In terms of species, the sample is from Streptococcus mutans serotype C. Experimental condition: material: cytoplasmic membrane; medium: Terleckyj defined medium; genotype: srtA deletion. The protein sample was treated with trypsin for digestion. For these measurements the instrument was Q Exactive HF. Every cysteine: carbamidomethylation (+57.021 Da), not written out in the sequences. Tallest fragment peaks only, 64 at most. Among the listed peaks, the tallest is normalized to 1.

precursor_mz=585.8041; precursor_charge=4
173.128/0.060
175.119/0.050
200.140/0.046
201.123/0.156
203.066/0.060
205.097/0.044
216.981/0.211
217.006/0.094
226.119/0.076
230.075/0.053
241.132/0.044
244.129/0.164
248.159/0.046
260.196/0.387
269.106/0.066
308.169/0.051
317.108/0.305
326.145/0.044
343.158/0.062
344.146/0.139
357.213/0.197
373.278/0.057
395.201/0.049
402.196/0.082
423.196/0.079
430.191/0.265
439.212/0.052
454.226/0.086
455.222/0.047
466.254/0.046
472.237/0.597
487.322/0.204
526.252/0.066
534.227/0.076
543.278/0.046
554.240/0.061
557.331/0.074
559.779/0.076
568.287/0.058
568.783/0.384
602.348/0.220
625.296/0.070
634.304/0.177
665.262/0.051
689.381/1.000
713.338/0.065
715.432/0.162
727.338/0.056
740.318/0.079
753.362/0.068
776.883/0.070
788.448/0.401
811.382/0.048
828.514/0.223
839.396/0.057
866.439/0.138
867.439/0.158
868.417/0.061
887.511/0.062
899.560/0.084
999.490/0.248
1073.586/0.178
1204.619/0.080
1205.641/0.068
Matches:
* KDLDIEN[+0.9840]GIHMWVVSDNLLK - 0.90
Modified residues: deamidation on N7
Theoretical neutral mass: 2339.1831 Da
Species: Streptococcus mutans
Matched peaks: y2 (260.196) | y3 (373.278) | y4 (487.322) | y5 (602.348) | y6 (689.381) | y7 (788.448) | y8 (887.511) | y9 (1073.586) | y10 (1204.619) | b2 (244.129) | b3 (357.213) | b4 (472.237) | b9 (999.490) | b10^2 (568.783) | b11^2 (634.304) | b12^2 (727.338) | b13^2 (776.883) | b2-H2O (226.119) | b4-H2O (454.226) | b4-NH3 (455.222) | b5-NH3 (568.287) | b7-H2O (811.382) | b8-H2O (868.417) | b10-H2O^2 (559.779) | b11-H2O^2 (625.296) | internal SD (203.066) | internal DN (230.075) | internal HM (269.106) | internal GIH (308.169) | internal SDN (317.108) | internal DNL (343.158) | internal DLD (344.146) | internal N[+0.9840]GIH (423.196) | internal SDNL (430.191) | internal GIHM (439.212)